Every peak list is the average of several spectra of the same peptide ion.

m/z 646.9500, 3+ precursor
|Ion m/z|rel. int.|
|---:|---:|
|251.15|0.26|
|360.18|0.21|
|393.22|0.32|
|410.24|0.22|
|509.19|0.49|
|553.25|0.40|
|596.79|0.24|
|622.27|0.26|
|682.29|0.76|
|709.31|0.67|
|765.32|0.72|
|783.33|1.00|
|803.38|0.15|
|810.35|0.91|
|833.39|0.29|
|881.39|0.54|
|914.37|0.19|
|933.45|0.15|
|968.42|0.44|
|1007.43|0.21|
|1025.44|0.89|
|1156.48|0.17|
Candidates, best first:
1. HLAAC[Carbamidomethyl]ETMGSATSIC[Carbamidomethyl]SDK, 0.99
Modifications: carbamidomethylation on C5 and carbamidomethylation on C15
Chemical formula: C76H127N23O30S3
Residues whose order the peaks leave open: H1-L2, C15-K18
Identified fragments: b2 251.15, b4 393.22, y4 509.19, b5 553.25, y5 622.27, b6 682.29, y6 709.31, b7-H2O 765.32, b7 783.33, y7 810.35, y8 881.39, b8 914.37, y9 968.42, y10-H2O 1007.43, y10 1025.44, y11 1156.48

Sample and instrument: Material from Zea mays was analysed. The data were collected using CID fragmentation.